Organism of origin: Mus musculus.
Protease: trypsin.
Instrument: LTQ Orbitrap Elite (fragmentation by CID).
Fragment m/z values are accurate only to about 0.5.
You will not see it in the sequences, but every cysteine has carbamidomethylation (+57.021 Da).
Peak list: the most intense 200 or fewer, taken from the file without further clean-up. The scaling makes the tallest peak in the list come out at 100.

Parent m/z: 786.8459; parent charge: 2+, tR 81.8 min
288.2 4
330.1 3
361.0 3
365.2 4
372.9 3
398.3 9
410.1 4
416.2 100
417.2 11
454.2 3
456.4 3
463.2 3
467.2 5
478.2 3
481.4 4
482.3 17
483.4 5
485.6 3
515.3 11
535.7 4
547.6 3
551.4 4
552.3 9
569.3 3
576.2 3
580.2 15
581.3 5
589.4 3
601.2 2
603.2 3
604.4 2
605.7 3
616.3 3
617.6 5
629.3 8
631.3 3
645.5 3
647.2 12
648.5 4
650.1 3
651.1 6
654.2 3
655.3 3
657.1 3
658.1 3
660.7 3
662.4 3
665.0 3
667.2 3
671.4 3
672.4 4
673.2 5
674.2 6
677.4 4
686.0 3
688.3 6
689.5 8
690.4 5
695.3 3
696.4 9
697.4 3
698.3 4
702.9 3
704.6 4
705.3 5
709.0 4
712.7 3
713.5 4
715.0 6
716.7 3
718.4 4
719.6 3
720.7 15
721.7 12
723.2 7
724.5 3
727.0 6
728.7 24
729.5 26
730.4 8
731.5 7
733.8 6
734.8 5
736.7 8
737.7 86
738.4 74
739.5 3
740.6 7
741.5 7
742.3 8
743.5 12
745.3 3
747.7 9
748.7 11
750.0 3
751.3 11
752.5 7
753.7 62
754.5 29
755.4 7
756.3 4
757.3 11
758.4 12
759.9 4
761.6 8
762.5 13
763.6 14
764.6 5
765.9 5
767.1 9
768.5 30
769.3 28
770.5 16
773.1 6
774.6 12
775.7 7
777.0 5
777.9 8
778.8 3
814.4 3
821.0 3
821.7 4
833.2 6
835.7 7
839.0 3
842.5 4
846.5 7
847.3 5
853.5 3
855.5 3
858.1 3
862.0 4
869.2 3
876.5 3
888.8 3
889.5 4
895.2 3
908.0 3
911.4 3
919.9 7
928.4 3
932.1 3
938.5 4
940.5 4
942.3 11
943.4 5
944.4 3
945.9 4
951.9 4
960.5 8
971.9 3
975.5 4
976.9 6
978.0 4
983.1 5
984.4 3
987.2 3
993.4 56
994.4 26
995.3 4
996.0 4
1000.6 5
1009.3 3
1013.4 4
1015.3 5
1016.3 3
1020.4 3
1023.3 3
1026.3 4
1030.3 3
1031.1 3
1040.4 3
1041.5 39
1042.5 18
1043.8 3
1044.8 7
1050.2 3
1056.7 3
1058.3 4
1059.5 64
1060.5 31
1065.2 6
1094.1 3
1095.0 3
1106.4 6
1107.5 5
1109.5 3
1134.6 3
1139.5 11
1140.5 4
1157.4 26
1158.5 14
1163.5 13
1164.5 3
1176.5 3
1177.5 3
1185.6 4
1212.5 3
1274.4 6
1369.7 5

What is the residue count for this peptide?
Residues: 14.

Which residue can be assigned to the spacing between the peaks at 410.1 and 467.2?
Observed difference: 57.1. Matching residue: glycine (G). Residue mass: 57.0.

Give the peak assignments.
410.1: b3, 416.2: y4, 417.2: y4 isotope, 467.2: b4, 482.3: b5-H3PO4, 483.4: b5-H3PO4 isotope, 515.3: y5, 580.2: b5, 581.3: b5 isotope, 616.3: y6, 629.3: b6-H3PO4, 737.7: precursor-H3PO4 2+, 777.9: precursor-H2O 2+, 993.4: y9, 994.4: y9 isotope, 1058.3: b9, 1059.5: b10-H3PO4, 1060.5: b10-H3PO4 isotope, 1157.4: b10, 1158.5: b10 isotope, 1163.5: y11, 1164.5: y11 isotope

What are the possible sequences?
S[Phospho]LEGIFDDTVPDGK (prob. 99%)

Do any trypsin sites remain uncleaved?
None.

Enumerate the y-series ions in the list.
y4, y5, y6, y9 and y11.